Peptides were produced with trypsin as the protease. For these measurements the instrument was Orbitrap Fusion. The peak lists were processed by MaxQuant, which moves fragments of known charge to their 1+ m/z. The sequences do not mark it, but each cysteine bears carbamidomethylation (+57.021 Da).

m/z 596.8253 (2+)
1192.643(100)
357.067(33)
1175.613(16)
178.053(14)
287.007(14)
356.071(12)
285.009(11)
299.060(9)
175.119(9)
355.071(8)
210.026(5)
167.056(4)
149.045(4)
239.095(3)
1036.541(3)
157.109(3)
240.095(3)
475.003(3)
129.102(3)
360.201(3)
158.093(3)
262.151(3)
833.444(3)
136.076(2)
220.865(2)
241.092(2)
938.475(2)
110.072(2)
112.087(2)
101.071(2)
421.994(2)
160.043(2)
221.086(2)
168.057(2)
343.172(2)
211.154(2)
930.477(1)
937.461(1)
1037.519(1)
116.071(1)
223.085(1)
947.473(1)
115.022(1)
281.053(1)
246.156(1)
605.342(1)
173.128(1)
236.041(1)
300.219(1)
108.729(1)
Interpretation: RVSYVVENAR (confidence 90%)
Formula: C51H85N17O16
Theoretical neutral mass: 1191.6360 Da
Precursor error: +0.0 ppm
Cleavages seen: 6 of 9
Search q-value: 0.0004
Neutral mass: 1191.636 Da
Order taken from the database: S3-V5, V6-E7
Peak identities:
112.087: Imm-R-NH3
136.076: Imm-Y
157.109: y1-H2O
158.093: y1-NH3
175.119: y1
246.156: y2
343.172: y3-NH3
360.201: y3
605.342: b5
833.444: b7
930.477: b8-NH3
937.461: y8
1036.541: y9
1192.643: prec